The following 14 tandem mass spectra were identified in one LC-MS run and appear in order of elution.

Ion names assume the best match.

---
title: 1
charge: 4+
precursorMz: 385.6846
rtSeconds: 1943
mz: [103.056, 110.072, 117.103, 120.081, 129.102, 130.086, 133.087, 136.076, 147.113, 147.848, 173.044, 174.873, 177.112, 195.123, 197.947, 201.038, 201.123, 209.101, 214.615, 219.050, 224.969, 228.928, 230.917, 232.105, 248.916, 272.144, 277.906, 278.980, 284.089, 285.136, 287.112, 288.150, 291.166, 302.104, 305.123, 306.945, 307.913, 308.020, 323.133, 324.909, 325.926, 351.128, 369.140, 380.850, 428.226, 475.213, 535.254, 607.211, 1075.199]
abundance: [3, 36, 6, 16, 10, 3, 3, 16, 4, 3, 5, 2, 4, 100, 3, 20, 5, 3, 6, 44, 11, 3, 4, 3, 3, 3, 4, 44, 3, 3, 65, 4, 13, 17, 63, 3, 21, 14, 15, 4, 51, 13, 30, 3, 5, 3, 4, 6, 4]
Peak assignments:
ion	m/z
y1+ +K	147.113
y3+ +GS	291.166
y4+ +H	428.226
y4++	214.615
y5++ +F	288.150
y9++	535.254
y10+++ +A	380.850
y1-H2O+	129.102
y1-NH3+	130.086
imm H	110.072
imm F	120.081
Peptide: VQGDAHDIEFHGSK (probable, 90%)
Mods: none; Chemical formula: C66H98N20O23; Calculated monoisotopic mass: 1538.7114 Da; Mass error: -1.3 ppm; Intensity explained: 15%; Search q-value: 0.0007; Neutral mass: 1538.709 Da

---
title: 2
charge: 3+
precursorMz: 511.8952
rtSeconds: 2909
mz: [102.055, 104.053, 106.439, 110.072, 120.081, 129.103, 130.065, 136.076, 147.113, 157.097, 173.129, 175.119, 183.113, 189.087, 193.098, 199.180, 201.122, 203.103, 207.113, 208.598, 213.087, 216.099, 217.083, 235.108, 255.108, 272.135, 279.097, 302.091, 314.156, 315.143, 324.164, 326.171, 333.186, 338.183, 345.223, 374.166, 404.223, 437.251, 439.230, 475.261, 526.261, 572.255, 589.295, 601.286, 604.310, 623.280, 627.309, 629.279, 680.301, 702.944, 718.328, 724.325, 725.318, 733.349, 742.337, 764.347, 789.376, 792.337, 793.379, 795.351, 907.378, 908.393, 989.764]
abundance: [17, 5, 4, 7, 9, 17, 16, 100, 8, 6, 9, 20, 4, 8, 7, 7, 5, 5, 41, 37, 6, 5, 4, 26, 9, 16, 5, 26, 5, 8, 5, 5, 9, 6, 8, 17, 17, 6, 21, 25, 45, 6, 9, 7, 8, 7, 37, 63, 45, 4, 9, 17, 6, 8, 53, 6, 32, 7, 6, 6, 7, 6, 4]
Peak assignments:
ion	m/z
y1+ +R	175.119
y2+ +Y	338.183
y3+ +T	439.230
y4+ +S	526.261
y5+ +T	627.309
y5++	314.156
y6+ +D	742.337
b2+ +DR	272.135
b4+ +WN	572.255
b5+ +G	629.279
b5++	315.143
b6+ +Y	792.337
y6-H2O+	724.325
b2-NH3+	255.108
a5+	601.286
a6+	764.347
int TS	189.087
int DT	217.083
int YD	279.097
imm Y	136.076
Peptide: DRWNGYDTSTYR (secure, 99%)
Mods: none; Chemical formula: C66H92N20O23; Calculated monoisotopic mass: 1532.6644 Da; Mass error: -0.4 ppm; Intensity explained: 46%; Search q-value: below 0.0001; Neutral mass: 1532.664 Da

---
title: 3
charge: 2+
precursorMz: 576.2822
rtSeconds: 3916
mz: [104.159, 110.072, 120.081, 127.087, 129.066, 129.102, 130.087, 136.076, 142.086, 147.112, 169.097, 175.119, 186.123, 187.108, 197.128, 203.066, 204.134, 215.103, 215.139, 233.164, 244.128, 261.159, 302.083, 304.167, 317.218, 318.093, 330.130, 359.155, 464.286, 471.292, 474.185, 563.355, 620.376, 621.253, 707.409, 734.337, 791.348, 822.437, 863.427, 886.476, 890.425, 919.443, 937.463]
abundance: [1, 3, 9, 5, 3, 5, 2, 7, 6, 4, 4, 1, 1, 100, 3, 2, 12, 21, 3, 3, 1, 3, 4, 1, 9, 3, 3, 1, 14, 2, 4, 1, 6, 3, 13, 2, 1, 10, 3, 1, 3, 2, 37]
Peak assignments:
ion	m/z
y1+ +K	147.112
y2+ +G	204.134
y3+ +L	317.218
y4+ +F	464.286
y5+ +V	563.355
y6+ +G	620.376
y7+ +S	707.409
y8+ +D	822.437
y9+ +D	937.463
b2+ +DV	215.103
b3+ +D	330.130
y1-H2O+	129.102
y1-NH3+	130.087
y2-H2O+	186.123
a2+	187.108
int DS	203.066
int FL-CO	233.164
int SGV	244.128
int FL	261.159
int GVF	304.167
int DDS	318.093
int DSGV	359.155
imm F	120.081
Peptide: DVDDSGVFLGK (secure, 99%)
Mods: none; Chemical formula: C50H78N12O19; Calculated monoisotopic mass: 1150.5506 Da; Mass error: -0.7 ppm; Intensity explained: 81%; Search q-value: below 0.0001; Neutral mass: 1150.550 Da

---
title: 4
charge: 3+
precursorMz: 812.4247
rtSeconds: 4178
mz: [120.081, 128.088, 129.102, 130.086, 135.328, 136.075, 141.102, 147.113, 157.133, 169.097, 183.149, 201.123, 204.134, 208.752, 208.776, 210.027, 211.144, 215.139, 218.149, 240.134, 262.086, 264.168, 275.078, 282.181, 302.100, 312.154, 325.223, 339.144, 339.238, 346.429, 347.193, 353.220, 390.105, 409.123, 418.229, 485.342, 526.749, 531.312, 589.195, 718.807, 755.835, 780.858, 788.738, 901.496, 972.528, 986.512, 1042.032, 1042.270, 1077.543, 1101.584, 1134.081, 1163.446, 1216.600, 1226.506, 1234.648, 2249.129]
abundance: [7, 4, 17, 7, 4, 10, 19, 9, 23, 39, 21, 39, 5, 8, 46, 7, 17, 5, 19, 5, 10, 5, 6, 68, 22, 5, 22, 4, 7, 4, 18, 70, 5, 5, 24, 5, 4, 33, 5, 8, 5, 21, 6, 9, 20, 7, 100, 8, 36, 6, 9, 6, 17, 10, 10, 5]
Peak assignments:
ion	m/z
y1+ +K	147.113
y4+ +PIK	485.342
y10+	1101.584
y18++	1042.032
y19++ +A	1077.543
y20++ +L	1134.081
b2+ +AP	169.097
b3+ +L	282.181
b4+ +A	353.220
y1-H2O+	129.102
y1-NH3+	130.086
y20-H2O+	2249.129
b3-H2O+	264.168
a2+	141.102
a4+	325.223
int PL-CO	183.149
int VT	201.123
int PL	211.144
int DDA	302.100
int PIK	339.238
Peptide: APLAPEDEELLRDDDAVTPIKK (probable, 90%)
Mods: none; Chemical formula: C106H175N27O38; Calculated monoisotopic mass: 2434.2591 Da; Mass error: -2.8 ppm; Intensity explained: 57%; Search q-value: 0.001; Neutral mass: 2434.252 Da
Probable second peptide in the scan: GGM(+15.99)M(+15.99)DEAQEILAEAK [z=2] - y2+ 218.149, b3+ 262.086, y3+ 347.193, b4+ 409.123, y4+ 418.229, y5+ 531.312, y8+ 901.496, y11+ 1216.600

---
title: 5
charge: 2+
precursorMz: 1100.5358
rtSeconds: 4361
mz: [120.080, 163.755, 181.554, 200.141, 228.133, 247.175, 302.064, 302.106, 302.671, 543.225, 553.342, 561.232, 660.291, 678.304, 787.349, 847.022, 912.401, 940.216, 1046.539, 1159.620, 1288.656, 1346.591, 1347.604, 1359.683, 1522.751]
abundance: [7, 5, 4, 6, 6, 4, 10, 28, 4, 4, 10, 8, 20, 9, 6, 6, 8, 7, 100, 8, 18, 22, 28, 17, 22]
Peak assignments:
ion	m/z
y5+	553.342
y10+	1046.539
y11+ +I	1159.620
y12+ +E	1288.656
y13+ +A	1359.683
y14+ +Y	1522.751
b7+	678.304
b9+ +YA	912.401
b6-H2O+	561.232
b7-H2O+	660.291
imm F	120.080
Peptide: GGTFTDVYAEIPGHSDGHVLK (probable, 90%)
Mods: none; Chemical formula: C98H146N26O32; Calculated monoisotopic mass: 2199.0596 Da; Mass error: -1.2 ppm; Intensity explained: 62%; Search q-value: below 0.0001; Neutral mass: 2199.057 Da

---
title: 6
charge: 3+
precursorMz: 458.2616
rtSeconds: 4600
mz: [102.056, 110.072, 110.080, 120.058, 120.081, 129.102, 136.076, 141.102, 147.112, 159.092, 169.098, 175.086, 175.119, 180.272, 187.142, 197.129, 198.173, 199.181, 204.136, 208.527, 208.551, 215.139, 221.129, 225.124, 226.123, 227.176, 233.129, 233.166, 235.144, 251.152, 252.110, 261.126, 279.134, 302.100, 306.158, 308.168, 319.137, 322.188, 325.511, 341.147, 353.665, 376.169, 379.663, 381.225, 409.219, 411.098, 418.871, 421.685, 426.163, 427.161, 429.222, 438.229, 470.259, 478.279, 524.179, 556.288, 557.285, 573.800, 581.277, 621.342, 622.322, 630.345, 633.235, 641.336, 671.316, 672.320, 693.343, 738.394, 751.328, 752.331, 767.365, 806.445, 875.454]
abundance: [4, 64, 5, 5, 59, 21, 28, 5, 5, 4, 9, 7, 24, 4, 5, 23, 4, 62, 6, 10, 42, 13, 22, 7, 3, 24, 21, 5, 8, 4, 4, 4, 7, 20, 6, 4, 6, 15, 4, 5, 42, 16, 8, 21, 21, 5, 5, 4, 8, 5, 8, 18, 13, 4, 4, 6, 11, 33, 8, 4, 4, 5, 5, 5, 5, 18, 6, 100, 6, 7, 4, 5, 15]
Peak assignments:
ion	m/z
y1+ +R	175.119
y4+ +FGV	478.279
y5+ +Y	641.336
y6+ +P	738.394
y7+ +H	875.454
y7++	438.229
y11++	630.345
b2+ +IL	227.176
y11-H2O++	621.342
a2+	199.181
int LT-CO	187.142
int LT-H2O	197.129
int LT	215.139
int PY-CO	233.129
int LH	251.152
int PY	261.126
int TGLH	409.219
imm H	110.072
imm F	120.081
imm Y	136.076
Peptide: ILTGLHPYFGVR (secure, 99%)
Mods: none; Chemical formula: C66H101N17O15; Calculated monoisotopic mass: 1371.7663 Da; Mass error: -2.4 ppm; Intensity explained: 50%; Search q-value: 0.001; Neutral mass: 1371.763 Da

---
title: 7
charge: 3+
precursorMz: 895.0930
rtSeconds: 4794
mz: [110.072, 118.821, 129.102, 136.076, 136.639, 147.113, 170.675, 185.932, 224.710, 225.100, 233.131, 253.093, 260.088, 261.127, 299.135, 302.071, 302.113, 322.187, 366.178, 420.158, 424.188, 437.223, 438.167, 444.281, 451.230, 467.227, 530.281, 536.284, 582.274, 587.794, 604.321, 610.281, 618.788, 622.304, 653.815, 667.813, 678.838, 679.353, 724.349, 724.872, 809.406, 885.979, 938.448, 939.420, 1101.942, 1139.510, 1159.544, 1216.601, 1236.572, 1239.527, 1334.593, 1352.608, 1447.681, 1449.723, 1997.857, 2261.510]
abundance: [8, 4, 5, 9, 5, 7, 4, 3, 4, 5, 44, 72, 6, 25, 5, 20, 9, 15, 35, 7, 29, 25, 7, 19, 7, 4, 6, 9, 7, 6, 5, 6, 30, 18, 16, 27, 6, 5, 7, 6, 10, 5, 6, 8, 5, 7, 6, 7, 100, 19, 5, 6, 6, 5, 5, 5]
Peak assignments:
ion	m/z
y2+ +FR	322.187
y3+ +E	451.230
y4+ +M	582.274
y6+ +QV	809.406
y7+ +E	938.448
y9+ +SN	1139.510
y10+ +P	1236.572
y10++	618.788
y20++	1159.544
b2+ +DH	253.093
b3+ +L	366.178
b5+ +AV	536.284
b10++	530.281
b11++ +D	587.794
b12+ +C(+57.02)	1334.593
b12++	667.813
b13+ +L	1447.681
b13++	724.349
y10-NH3++	610.281
a2+	225.100
int PSN	299.135
imm H	110.072
Peptide: DHLAVVTHVSDC(+57.02)LPSNEQVMEFR (secure, 99%)
Mods: carbamidomethylation on C12; Chemical formula: C114H179N33O38S2; Calculated monoisotopic mass: 2682.2530 Da; Mass error: +1.5 ppm; Intensity explained: 52%; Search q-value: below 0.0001; Neutral mass: 2682.257 Da

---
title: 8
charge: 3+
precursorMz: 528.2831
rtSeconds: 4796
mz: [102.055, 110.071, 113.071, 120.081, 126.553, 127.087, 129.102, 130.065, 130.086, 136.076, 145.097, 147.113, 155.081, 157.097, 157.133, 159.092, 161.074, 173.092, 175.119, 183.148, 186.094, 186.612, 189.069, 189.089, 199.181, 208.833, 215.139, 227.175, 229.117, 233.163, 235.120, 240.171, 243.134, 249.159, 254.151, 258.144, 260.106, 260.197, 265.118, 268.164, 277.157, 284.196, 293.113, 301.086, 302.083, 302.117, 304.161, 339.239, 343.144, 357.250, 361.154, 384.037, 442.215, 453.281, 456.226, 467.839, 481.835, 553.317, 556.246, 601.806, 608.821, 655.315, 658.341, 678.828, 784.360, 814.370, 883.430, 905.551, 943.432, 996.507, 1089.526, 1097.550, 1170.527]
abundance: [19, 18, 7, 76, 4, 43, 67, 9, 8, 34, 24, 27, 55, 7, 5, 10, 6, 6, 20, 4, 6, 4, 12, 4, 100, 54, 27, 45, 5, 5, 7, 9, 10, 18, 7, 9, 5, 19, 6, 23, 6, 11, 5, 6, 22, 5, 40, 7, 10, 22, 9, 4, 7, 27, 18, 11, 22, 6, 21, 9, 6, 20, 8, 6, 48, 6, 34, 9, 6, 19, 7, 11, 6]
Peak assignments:
ion	m/z
y1+ +R	175.119
y2+ +E	304.161
y4+ +HD	556.246
y5+ +V	655.315
y6+ +E	784.360
y7+ +V	883.430
y7++	442.215
y8+ +L	996.507
y9+ +T	1097.550
y12++ +GMA	678.828
b2+ +IL	227.175
b3+ +G	284.196
a2+	199.181
int GMA	260.106
int GMAT	361.154
imm E	102.055
imm H	110.071
Peptide: ILGMATLVEVHDER (probable, 90%)
Mods: none; Chemical formula: C68H115N19O22S; Calculated monoisotopic mass: 1581.8185 Da; Mass error: +5.7 ppm; Intensity explained: 34%; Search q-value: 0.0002; Neutral mass: 1581.827 Da

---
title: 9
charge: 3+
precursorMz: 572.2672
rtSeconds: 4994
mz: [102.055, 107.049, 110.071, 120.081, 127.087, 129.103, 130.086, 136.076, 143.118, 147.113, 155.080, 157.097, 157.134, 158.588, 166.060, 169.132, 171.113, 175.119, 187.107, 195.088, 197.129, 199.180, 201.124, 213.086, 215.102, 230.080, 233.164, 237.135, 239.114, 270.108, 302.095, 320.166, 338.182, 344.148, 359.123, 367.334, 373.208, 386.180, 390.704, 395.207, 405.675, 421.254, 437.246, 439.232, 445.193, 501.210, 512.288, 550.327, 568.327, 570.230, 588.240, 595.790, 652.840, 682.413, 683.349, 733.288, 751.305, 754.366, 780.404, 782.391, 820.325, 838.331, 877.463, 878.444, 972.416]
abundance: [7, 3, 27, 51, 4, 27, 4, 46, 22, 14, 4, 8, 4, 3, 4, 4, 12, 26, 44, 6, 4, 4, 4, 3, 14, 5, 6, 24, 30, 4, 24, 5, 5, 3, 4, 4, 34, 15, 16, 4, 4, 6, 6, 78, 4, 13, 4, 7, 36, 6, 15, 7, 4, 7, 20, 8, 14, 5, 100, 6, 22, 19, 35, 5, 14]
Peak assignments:
ion	m/z
y1+ +R	175.119
y3+ +FV	421.254
y4+ +F	568.327
y5+ +D	683.349
y6+ +P	780.404
y6++	390.704
y7+ +P	877.463
y7++	439.232
b2+ +TH	239.114
b3+ +F	386.180
b4+ +D	501.210
b5+ +S	588.240
b6+ +Y	751.305
b7+ +S	838.331
b5-H2O+	570.230
b6-H2O+	733.288
b7-H2O+	820.325
int PD	213.086
imm H	110.071
imm F	120.081
imm Y	136.076
Peptide: THFDSYSPPDFFVR (secure, 99%)
Mods: none; Chemical formula: C81H107N19O23; Calculated monoisotopic mass: 1713.7787 Da; Mass error: +0.6 ppm; Intensity explained: 60%; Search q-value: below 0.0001; Neutral mass: 1713.780 Da

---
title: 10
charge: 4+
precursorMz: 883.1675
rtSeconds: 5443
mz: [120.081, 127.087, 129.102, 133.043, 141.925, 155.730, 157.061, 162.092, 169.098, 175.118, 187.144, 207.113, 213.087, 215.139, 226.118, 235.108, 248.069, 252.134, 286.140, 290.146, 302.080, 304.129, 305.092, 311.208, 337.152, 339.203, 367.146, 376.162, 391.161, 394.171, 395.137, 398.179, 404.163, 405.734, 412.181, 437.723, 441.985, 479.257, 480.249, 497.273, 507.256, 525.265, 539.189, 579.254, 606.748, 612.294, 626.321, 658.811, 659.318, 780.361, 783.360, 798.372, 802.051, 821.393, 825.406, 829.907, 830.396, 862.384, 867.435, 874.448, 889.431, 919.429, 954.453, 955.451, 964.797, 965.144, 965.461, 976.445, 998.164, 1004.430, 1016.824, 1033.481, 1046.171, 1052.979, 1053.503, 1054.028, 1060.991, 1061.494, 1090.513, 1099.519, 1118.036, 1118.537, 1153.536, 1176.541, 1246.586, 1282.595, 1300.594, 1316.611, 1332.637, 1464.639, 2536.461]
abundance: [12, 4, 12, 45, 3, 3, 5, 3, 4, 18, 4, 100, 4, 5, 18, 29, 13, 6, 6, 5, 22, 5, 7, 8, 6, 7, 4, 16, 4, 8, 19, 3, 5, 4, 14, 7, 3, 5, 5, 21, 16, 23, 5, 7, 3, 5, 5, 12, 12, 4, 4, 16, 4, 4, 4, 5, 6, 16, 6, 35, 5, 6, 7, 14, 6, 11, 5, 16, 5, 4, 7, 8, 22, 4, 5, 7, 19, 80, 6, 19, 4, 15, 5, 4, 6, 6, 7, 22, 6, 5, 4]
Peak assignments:
ion	m/z
y1+ +R	175.118
y4+ +QM(+15.99)E	579.254
y7+ +PVV	874.448
y7++	437.723
y9+ +TD	1090.513
y11+ +PE	1316.611
y11++	658.811
y13++ +KD	780.361
y14++ +V	829.907
y18++	1053.503
y22++	1246.586
y24++ +TA	1332.637
y26+++ +DL	964.797
y28+++ +GV	1016.824
b2+ +SF	235.108
b3+ +C(+57.02)	395.137
b5+ +SG	539.189
y14-NH3++	821.393
a2+	207.113
a3+	367.146
int C(+57.02)SG	305.092
imm F	120.081
imm C(cam)	133.043
y11++ isotope	659.318
Peptide: SFC(+57.02)SGVDLTAAESVFKGDVKDPETDPVVQM(+15.99)ER (probable, 90%)
Mods: carbamidomethylation on C3 and oxidation on M30; Chemical formula: C150H237N39O55S2; Calculated monoisotopic mass: 3528.6389 Da; Mass error: +0.6 ppm; Intensity explained: 38%; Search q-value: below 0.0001; Neutral mass: 3528.641 Da

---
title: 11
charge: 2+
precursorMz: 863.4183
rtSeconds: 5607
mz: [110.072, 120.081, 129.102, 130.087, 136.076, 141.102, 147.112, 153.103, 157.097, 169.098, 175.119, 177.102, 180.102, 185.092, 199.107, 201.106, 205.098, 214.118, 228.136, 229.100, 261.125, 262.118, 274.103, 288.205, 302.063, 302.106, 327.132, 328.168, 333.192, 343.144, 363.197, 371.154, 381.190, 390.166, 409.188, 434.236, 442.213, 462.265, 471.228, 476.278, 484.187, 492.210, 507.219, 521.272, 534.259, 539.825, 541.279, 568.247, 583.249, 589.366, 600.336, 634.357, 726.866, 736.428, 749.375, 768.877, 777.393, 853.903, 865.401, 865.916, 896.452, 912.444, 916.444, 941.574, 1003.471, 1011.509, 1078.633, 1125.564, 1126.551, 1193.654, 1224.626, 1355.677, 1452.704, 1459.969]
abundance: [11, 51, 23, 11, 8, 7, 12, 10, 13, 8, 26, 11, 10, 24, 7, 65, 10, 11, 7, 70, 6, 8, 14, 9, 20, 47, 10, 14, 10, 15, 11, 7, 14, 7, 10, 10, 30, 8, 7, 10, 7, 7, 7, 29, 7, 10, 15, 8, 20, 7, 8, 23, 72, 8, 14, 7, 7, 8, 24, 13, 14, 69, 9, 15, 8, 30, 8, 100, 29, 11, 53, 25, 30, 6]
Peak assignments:
ion	m/z
y1+ +K	147.112
y2+ +W	333.192
y3+ +T	434.236
y4+ +S	521.272
y5+ +I	634.357
y6+ +D	749.375
y7+ +Y	912.444
y8+ +V	1011.509
y9+ +N	1125.564
y10+ +V	1224.626
y11+ +M	1355.677
y12+ +P	1452.704
y12++	726.866
y13++ +T	777.393
b3+ +GDT	274.103
b4+ +P	371.154
y1-H2O+	129.102
y1-NH3+	130.087
y13-NH3++	768.877
b5-H2O+	484.187
b6-H2O+	583.249
int TP	199.107
int PM-CO	201.106
int VN	214.118
int PM	229.100
int PMV	328.168
int PMVN	442.213
int NVYD	492.210
int PMVNV	541.279
imm Y	136.076
Peptide: GDTPMVNVYDISTWK (probable, 90%)
Mods: none; Chemical formula: C77H116N18O25S; Calculated monoisotopic mass: 1724.8080 Da; Mass error: +8.2 ppm; Intensity explained: 58%; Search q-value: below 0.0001; Neutral mass: 1724.822 Da

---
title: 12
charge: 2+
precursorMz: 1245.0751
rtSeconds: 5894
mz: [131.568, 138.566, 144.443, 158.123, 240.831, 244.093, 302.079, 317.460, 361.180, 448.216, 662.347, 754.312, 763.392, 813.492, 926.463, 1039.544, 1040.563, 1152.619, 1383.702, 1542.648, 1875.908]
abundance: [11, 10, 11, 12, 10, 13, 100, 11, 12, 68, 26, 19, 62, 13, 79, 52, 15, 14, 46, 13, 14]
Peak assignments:
ion	m/z
y3+ +GER	361.180
y4+ +S	448.216
y6+ +TI	662.347
y7+ +T	763.392
y8+ +Y	926.463
y9+ +L	1039.544
y10+ +L	1152.619
y12+ +C(+57.02)A	1383.702
y16+	1875.908
int QD	244.093
Peptide: LQDGAEC(+57.02)GFQC(+57.02)ALLYTTISGER (probable, 90%)
Mods: carbamidomethylation on C7 and carbamidomethylation on C11; Chemical formula: C105H165N29O37S2; Calculated monoisotopic mass: 2488.1363 Da; Mass error: -0.2 ppm; Intensity explained: 63%; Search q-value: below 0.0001; Neutral mass: 2488.136 Da

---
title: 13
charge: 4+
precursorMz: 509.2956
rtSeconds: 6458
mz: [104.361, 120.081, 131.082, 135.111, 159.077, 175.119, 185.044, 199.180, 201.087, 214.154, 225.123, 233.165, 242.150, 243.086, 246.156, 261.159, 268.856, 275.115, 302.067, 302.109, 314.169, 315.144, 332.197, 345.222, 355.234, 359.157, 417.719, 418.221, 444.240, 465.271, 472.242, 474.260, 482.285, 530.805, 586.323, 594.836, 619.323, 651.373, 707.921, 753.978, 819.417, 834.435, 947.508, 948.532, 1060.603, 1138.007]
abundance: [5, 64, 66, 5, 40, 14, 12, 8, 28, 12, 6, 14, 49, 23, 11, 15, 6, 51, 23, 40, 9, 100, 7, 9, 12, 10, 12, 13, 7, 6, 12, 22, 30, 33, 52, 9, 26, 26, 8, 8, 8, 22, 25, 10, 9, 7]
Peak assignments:
ion	m/z
y7+	834.435
y7++	417.719
y8+ +L	947.508
y8++	474.260
y9+ +L	1060.603
y9++	530.805
y12+++ +IRD	482.285
b2+ +FL	261.159
a2+	233.165
imm F	120.081
y7++ isotope	418.221
Peptide: FLVMVIRDLLSLC(+57.02)EVVK (probable, 90%)
Mods: carbamidomethylation on C13; Chemical formula: C93H160N22O24S2; Calculated monoisotopic mass: 2033.1417 Da; Mass error: +5.7 ppm; Intensity explained: 26%; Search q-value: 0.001; Neutral mass: 2033.153 Da

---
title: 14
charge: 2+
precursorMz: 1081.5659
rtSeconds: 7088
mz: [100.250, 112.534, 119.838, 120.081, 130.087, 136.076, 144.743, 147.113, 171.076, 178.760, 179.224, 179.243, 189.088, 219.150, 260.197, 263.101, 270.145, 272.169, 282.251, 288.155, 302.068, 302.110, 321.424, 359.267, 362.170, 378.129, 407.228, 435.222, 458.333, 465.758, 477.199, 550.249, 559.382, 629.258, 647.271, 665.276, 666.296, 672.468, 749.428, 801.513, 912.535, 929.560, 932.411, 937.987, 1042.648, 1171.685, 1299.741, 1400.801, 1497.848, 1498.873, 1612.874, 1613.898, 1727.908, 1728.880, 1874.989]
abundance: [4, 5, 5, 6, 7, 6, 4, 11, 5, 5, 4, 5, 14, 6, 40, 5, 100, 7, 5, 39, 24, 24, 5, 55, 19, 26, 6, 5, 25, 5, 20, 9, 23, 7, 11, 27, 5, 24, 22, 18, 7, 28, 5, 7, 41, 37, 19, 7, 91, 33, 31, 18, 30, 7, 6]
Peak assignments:
ion	m/z
y1+ +K	147.113
y2+ +I	260.197
y3+ +V	359.267
y4+ +V	458.333
y5+ +T	559.382
y6+ +L	672.468
y7+ +E	801.513
y8+ +Q	929.560
y9+ +I	1042.648
y10+ +E	1171.685
y11+ +Q	1299.741
y12+ +T	1400.801
y13+ +P	1497.848
y13++	749.428
y14+ +D	1612.874
y15+ +D	1727.908
y16+ +F	1874.989
y16++	937.987
b2+ +TS	189.088
b3+ +V	288.155
b4+ +F	435.222
b5+ +D	550.249
b6+ +D	665.276
y1-NH3+	130.087
y8-NH3+	912.535
b2-H2O+	171.076
b3-H2O+	270.145
b6-H2O+	647.271
a4+	407.228
int FD	263.101
int VFD	362.170
int FDD	378.129
int VFDD	477.199
imm F	120.081
Peptide: TSVFDDPTQEIQELTVVIK (secure, 99%)
Mods: none; Chemical formula: C96H156N22O34; Calculated monoisotopic mass: 2161.1154 Da; Mass error: +0.8 ppm; Intensity explained: 81%; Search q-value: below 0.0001; Neutral mass: 2161.117 Da

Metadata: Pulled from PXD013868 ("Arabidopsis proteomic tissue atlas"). This sample is of Arabidopsis thaliana origin. Recorded for this sample: strain: Columbia-0; genotype: wild type. The digesting enzyme was trypsin. Spectra were recorded on Q Exactive HF using HCD fragmentation.